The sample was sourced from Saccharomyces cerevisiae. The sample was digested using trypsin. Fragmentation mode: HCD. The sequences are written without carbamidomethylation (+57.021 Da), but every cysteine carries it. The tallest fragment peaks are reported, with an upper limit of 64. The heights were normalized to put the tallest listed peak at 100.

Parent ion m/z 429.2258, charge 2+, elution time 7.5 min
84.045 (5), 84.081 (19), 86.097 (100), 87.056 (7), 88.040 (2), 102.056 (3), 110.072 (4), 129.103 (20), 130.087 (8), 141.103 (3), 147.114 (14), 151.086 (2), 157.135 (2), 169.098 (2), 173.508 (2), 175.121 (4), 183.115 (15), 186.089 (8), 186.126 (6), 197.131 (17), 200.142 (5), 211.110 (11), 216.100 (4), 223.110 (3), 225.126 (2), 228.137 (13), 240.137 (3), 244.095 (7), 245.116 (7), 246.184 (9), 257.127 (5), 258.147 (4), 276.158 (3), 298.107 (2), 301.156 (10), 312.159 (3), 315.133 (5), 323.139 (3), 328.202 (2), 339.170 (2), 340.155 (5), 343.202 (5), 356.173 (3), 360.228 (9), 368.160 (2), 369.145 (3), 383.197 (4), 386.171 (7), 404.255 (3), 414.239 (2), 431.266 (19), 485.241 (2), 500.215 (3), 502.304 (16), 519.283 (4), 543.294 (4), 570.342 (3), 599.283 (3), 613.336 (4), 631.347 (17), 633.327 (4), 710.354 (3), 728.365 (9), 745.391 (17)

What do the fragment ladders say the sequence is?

Since the precursor at m/z 429.2258 has charge 2+, its neutral mass is 856.437 Da.

We read the y series from the C-terminus, starting from water plus a proton (19.018):
y1 147.114: +128.096 = K
y2 276.158: +129.044 = E
y3 404.255: +128.097 = K
y4 519.283: +115.028 = D
y5 633.327: +114.044 = N
Subtract the last y ion from the whole peptide (MH+): 224.12 = a gap of unknown composition

Series: b; read from: N-terminus; start: a proton (1.007):
b ion 225.126: +224.119 = a gap of unknown composition
b ion 339.170: +114.044 = N

From these steps alone: {224.119}NDKEK.

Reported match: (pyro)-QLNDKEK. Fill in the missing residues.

224.119 = (pyro)-QL (calculated 224.116)
Its calculated mass is 856.429 Da, and the precursor gives 856.437.

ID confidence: 0.99
Marked peaks: 84.045 = a1, 84.081 = immonium K-NH3, 86.097 = immonium L/I, 87.056 = immonium N, 88.040 = immonium D, 102.056 = immonium E, 129.103 = y1-H2O, 130.087 = y1-NH3, 147.114 = y1, 197.131 = a2, 225.126 = b2, 258.147 = y2-H2O, 276.158 = y2, 339.170 = b3, 356.173 = b6++, 404.255 = y3, 519.283 = y4, 633.327 = y5